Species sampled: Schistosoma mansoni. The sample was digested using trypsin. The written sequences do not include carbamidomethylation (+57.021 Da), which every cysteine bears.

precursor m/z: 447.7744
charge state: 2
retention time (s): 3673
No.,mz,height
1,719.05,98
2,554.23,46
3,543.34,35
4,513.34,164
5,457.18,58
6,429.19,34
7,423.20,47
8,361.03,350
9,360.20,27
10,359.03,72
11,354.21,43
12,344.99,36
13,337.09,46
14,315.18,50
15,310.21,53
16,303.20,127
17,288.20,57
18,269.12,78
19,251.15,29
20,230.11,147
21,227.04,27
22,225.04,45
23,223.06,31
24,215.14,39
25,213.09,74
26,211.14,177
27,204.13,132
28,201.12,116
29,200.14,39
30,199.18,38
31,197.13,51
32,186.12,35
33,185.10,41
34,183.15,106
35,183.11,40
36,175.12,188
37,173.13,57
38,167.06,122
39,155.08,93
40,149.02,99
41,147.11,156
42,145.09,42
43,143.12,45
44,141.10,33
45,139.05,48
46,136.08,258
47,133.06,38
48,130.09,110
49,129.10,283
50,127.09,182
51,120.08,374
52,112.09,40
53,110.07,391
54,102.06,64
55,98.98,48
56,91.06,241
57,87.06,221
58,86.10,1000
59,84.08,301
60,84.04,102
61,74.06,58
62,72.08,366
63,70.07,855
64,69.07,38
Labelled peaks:
immonium L/I	86.10
immonium P	70.07
immonium V	72.08
immonium K-NH3	84.08
y1-H2O	129.10
immonium N	87.06
a2	127.09
y5	513.34
y1	147.11
y2	204.13
y3	303.20
y1-NH3	130.09
b2	155.08
b3	269.12
int(PLV)	310.21
y2-H2O	186.12
Sequences that fit: {"GPNIPLVGK": 0.99}
Theoretical neutral mass: 893.5335 Da; Precursor error: +0.9 ppm; Share of listed intensity explained: 49%; Backbone bonds with an ion: 6 of 8; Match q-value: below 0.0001; Protein: Fascin, putative (C4QKQ7); Position in protein: 191-199; Measured neutral mass: 893.534 Da